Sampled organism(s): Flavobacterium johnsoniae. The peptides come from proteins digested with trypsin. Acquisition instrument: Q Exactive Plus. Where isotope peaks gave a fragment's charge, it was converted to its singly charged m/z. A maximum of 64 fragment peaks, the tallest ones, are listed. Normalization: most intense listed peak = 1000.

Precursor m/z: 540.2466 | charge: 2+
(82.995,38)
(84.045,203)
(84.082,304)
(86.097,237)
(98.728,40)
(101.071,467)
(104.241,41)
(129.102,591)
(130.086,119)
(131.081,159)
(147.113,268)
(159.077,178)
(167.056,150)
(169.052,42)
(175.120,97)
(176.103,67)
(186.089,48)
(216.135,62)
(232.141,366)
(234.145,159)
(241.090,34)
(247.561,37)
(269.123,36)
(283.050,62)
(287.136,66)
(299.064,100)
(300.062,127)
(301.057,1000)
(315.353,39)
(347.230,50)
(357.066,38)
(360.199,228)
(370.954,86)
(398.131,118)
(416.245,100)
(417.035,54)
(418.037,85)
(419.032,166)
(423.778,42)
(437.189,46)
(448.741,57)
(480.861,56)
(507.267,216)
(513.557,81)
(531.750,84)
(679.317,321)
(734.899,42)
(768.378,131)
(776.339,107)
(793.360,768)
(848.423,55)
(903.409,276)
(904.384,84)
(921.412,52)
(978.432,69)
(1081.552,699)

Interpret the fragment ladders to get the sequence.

Precursor m/z 540.2466, charge 2+, neutral mass 1078.479 Da.

In the y series, reading runs from the C-terminus and begins at water plus a proton (19.018):
y1 175.120: +156.102 = R
y2 232.141: +57.021 = G
y3 360.199: +128.058 = Q
y4 507.267: +147.068 = F
y ion 679.317: +172.050 = tentatively D + G, order unknown
y ion 793.360: +114.043 = N
y ion 921.412: +128.052 = Q
y ion 978.432: +57.020 = G
Spacing between the final y ion and MH+: 101.05 = T

b ions: N-terminus first, starting mass one proton (1.007):
b2 159.077: +158.070 = tentatively A + S, or G + T, order unknown
b3 287.136: +128.059 = Q

Reading, N- to C-terminus: TGQN<172.050>FQGR (unresolved stretches are given as masses).

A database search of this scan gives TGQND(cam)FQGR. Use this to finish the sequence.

- D(cam): calculated 172.048, observed 172.050
Whole peptide: calculated 1078.479 Da, measured 1078.479.

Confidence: 0.90
Fragment matches: 84.045 imm(Q-NH3), 101.071 imm(Q), 131.081 a2, 159.077 b2, 175.120 y1, 232.141 y2, 269.123 b3-H2O, 287.136 b3, 360.199 y3, 507.267 y4, 679.317 y5, 776.339 y6-NH3, 793.360 y6, 903.409 y7-H2O, 904.384 y7-NH3, 921.412 y7, 978.432 y8